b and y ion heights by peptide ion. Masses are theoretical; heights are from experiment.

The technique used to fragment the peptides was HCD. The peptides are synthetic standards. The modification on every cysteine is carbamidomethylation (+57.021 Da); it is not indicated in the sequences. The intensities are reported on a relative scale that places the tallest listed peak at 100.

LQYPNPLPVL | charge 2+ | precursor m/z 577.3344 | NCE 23
- (132.102 24) [y(1)]
- (242.150 13) [b(2)]
- (328.223 100) [y(3)]
- (405.213 10) [b(3)]
- (538.360 10) [y(5)]
- (616.309 14) [b(5)]
- (749.456 7) [y(7)]
- (826.446 75) [b(7)]
- (912.519 8) [y(8)]
- (1022.567 14) [b(9)]

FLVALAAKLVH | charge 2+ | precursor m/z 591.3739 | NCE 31
- (156.077 100) [y(1)]
- (255.145 8) [y(2)]
- (261.160 84) [b(2)]
- (360.228 24) [b(3)]
- (368.229 5) [y(3)]
- (376.245 7) [y(7)^2+]
- (411.763 14) [y(8)^2+]
- (431.265 21) [b(4)]
- (461.298 43) [y(9)^2+]
- (496.324 7) [y(4)]
- (517.840 10) [y(10)^2+]
- (544.349 3) [b(5)]
- (567.361 17) [y(5)]
- (615.386 4) [b(6)]
- (638.398 34) [y(6)]
- (751.482 30) [y(7)]
- (822.520 45) [y(8)]
- (921.588 33) [y(9)]
- (927.603 7) [b(9)]
- (1026.671 8) [b(10)]

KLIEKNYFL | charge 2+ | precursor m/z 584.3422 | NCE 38
- (132.102 57) [y(1)]
- (242.186 50) [b(2)]
- (279.170 100) [y(2)]
- (355.270 57) [b(3)]
- (363.729 7) [b(6)^2+]
- (484.313 43) [b(4)]
- (612.408 43) [b(5)]
- (684.372 43) [y(5)]
- (726.451 21) [b(6)]
- (813.414 29) [y(6)]
- (889.514 36) [b(7)]
- (926.498 21) [y(7)]
- (1036.583 7) [b(8)]

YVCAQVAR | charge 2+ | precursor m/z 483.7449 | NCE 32
- (175.119 6) [y(1)]
- (246.156 4) [y(2)]
- (263.139 10) [b(2)]
- (345.224 5) [y(3)]
- (352.679 5) [y(6)^2+]
- (423.170 2) [b(3)]
- (473.283 11) [y(4)]
- (544.320 25) [y(5)]
- (704.351 100) [y(6)]
- (803.419 11) [y(7)]

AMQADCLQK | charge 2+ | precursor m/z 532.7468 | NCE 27
- (147.113 18) [y(1)]
- (203.085 41) [b(2)]
- (275.171 10) [y(2)]
- (331.143 23) [b(3)]
- (332.160 3) [y(5)^2+]
- (388.255 7) [y(3)]
- (402.181 7) [b(4)]
- (431.708 31) [y(7)^2+]
- (497.228 20) [y(8)^2+]
- (517.208 3) [b(5)]
- (548.286 16) [y(4)]
- (663.313 36) [y(5)]
- (734.350 100) [y(6)]
- (790.322 2) [b(7)]
- (862.409 91) [y(7)]
- (918.381 2) [b(8)]
- (993.449 1) [y(8)]

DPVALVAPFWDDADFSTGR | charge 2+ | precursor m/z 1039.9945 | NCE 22
- (312.155 5) [b(3)]
- (383.193 15) [b(4)]
- (420.220 1) [y(4)]
- (496.277 34) [b(5)]
- (595.345 65) [b(6)]
- (666.382 83) [b(7)]
- (707.307 2) [y(12)^2+]
- (742.826 5) [y(13)^2+]
- (753.353 1) [y(7)]
- (848.902 3) [y(15)^2+]
- (884.420 4) [y(16)^2+]
- (910.503 1) [b(9)]
- (983.406 5) [y(9)]
- (1096.583 2) [b(10)]
- (1169.486 3) [y(10)]
- (1316.554 1) [y(11)]
- (1413.607 100) [y(12)]
- (1484.644 50) [y(13)]
- (1583.713 13) [y(14)]
- (1696.797 4) [y(15)]
- (1767.834 1) [y(16)]

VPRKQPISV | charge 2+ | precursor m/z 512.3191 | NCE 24
- (205.118 11) [y(2)]
- (353.722 4) [b(6)^2+]
- (410.264 100) [b(7)^2+]
- (415.255 16) [y(4)]
- (453.780 40) [b(8)^2+]
- (462.785 38) [y(8)^2+]
- (481.325 4) [b(4)]
- (543.314 1) [y(5)]
- (609.383 21) [b(5)]
- (819.520 9) [b(7)]
- (924.562 2) [y(8)]

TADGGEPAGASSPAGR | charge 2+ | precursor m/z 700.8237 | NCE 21
- (173.092 4) [b(2)]
- (232.140 2) [y(2)]
- (288.119 6) [b(3)]
- (345.140 4) [b(4)]
- (400.230 11) [y(4)]
- (402.162 3) [b(5)]
- (435.725 12) [y(10)^2+]
- (487.262 7) [y(5)]
- (500.246 2) [y(11)^2+]
- (531.205 57) [b(6)]
- (557.268 3) [y(13)^2+]
- (574.294 12) [y(6)]
- (614.781 20) [y(14)^2+]
- (628.257 2) [b(7)]
- (645.331 4) [y(7)]
- (650.300 2) [y(15)^2+]
- (699.294 9) [b(8)]
- (702.353 15) [y(8)]
- (756.316 2) [b(9)]
- (773.390 3) [y(9)]
- (827.353 6) [b(10)]
- (870.443 100) [y(10)]
- (914.385 3) [b(11)]
- (999.485 4) [y(11)]
- (1001.417 3) [b(12)]
- (1056.507 3) [y(12)]
- (1113.528 4) [y(13)]
- (1228.555 3) [y(14)]

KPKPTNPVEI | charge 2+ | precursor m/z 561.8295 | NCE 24
- (132.102 4) [y(1)]
- (226.155 7) [b(2)]
- (261.145 13) [y(2)]
- (354.250 4) [b(3)]
- (382.227 22) [b(7)^2+]
- (431.761 47) [b(8)^2+]
- (457.266 9) [y(4)]
- (496.282 100) [b(9)^2+]
- (497.782 2) [y(9)^2+]
- (666.393 13) [b(6)]
- (769.409 3) [y(7)]
- (862.515 33) [b(8)]
- (897.504 4) [y(8)]
- (991.557 7) [b(9)]
- (994.557 4) [y(9)]

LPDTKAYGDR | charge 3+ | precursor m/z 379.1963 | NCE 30
- (175.119 37) [y(1)]
- (211.144 2) [b(2)]
- (255.619 4) [y(4)^2+]
- (290.146 2) [y(2)]
- (326.171 1) [b(3)]
- (347.167 37) [y(3)]
- (355.185 20) [y(6)^2+]
- (405.709 41) [y(7)^2+]
- (463.222 47) [y(8)^2+]
- (510.231 56) [y(4)]
- (511.749 54) [y(9)^2+]
- (581.268 100) [y(5)]
- (709.363 21) [y(6)]
- (810.410 23) [y(7)]
- (925.437 16) [y(8)]